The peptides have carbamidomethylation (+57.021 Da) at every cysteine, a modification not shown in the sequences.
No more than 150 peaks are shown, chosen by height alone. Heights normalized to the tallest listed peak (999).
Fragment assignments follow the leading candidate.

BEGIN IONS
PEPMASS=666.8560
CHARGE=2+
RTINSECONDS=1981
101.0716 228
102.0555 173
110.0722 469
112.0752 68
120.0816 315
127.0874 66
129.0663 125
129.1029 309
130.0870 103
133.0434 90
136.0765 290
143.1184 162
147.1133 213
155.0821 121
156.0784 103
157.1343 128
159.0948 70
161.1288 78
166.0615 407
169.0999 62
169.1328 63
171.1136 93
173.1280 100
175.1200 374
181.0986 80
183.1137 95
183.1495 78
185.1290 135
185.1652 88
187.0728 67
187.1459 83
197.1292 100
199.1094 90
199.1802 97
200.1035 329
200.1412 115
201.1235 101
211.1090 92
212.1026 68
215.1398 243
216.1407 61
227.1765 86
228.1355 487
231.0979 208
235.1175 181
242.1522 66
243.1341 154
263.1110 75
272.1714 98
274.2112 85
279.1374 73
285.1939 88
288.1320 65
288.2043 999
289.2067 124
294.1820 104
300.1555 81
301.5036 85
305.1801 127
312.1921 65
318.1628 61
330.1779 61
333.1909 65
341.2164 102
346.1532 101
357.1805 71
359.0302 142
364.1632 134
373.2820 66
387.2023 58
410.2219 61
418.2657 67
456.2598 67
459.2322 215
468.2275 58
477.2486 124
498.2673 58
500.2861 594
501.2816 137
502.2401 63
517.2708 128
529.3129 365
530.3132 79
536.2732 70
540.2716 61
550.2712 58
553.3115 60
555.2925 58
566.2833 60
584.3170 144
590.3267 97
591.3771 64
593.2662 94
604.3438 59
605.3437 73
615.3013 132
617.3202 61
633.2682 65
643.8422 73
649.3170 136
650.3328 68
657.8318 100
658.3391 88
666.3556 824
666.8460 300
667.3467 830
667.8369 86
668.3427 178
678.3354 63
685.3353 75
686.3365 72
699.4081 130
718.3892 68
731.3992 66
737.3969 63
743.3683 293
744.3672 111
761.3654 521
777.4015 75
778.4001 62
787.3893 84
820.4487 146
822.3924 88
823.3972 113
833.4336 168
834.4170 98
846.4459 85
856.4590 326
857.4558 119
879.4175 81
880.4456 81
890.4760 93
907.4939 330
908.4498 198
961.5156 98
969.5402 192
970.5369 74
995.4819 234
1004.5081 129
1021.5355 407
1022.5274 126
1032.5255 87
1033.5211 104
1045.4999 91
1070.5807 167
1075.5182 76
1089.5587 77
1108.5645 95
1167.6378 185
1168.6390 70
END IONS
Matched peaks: 175.1200 = y1 | 288.2043 = y2 | 500.2861 = y4 | 615.3013 = y5 | 743.3683 = y6 | 856.4590 = y7 | 969.5402 = y8 | 1070.5807 = y9 | 1167.6378 = y10 | 584.3170 = y10^2 | 166.0615 = b1 | 263.1110 = b2 | 364.1632 = b3 | 477.2486 = b4 | 590.3267 = b5 | 718.3892 = b6 | 833.4336 = b7 | 1045.4999 = b9 | 346.1532 = b3-H2O | 459.2322 = b4-H2O | 235.1175 = a2 | 294.1820 = internal PTL-H2O | 312.1921 = internal PTL | 357.1805 = internal LQD | 101.0716 = immonium Q | 110.0722 = immonium H | 289.2067 = y2 iso1 | 744.3672 = y6 iso1 | 857.4558 = y7 iso1 | 970.5369 = y8 iso1 | 1168.6390 = y10 iso1
Best hit: (+27.99)-HPTLLQDPDLR (confidence 90%)
Modifications: formylation on the N-terminus
Mass error: +10.6 ppm
Intensity explained: 30%
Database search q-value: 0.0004
Protein: Sorting nexin-2 (SNX2, O60749)
Organism: Homo sapiens
Order not fixed by the main ion series: P8-D9

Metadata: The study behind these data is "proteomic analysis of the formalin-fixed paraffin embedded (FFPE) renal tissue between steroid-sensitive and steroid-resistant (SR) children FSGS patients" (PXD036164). Species: Homo sapiens. Conditions of this sample: material: kidney biopsy, formalin-fixed paraffin-embedded; clinical group: focal segmental glomerulosclerosis (children). Proteolysis was carried out with trypsin. The spectra come from Q Exactive HF, and fragmentation was by HCD.